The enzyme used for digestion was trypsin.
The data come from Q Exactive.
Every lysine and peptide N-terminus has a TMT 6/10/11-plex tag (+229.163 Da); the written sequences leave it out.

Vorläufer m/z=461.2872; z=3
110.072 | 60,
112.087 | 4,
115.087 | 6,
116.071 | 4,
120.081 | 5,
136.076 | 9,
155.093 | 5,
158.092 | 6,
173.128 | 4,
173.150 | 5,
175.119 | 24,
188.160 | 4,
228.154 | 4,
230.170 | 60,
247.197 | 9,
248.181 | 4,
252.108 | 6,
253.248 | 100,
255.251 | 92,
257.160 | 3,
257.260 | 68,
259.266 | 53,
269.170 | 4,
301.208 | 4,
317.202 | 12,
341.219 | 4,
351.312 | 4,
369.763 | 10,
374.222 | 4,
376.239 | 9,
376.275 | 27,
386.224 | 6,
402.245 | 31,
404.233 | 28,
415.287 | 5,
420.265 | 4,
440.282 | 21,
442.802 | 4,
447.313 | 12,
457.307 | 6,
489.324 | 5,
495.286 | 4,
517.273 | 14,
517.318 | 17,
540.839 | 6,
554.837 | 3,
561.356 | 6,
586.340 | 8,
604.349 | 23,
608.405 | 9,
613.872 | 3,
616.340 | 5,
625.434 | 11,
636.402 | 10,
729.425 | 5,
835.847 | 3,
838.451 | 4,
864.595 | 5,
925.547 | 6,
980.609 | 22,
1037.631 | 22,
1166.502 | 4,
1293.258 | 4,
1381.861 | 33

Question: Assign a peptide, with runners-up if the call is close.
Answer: ARPVLVN(+0.98)GAVR (secure, 99%)

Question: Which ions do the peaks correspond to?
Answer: 230.17 tag ion; 402.25 y4; 175.12 y1; 1037.63 b8; 980.61 b7; 440.28 b2-NH3; 517.27 y5; 636.40 b4-NH3; 457.31 b2; 158.09 y1-NH3; 925.55 y9; 729.43 y7; 616.34 y6; 112.09 immonium R-NH3; 301.21 b1; 269.17 b3-NH3^2; 554.84 b9^2; 257.16 y2-NH3

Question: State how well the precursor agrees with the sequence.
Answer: Calculated m/z: 461.2874; error: -0.5 ppm.

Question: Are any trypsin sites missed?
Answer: The peptide contains none.

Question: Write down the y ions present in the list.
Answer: y1, y4, y5, y6, y7 and y9.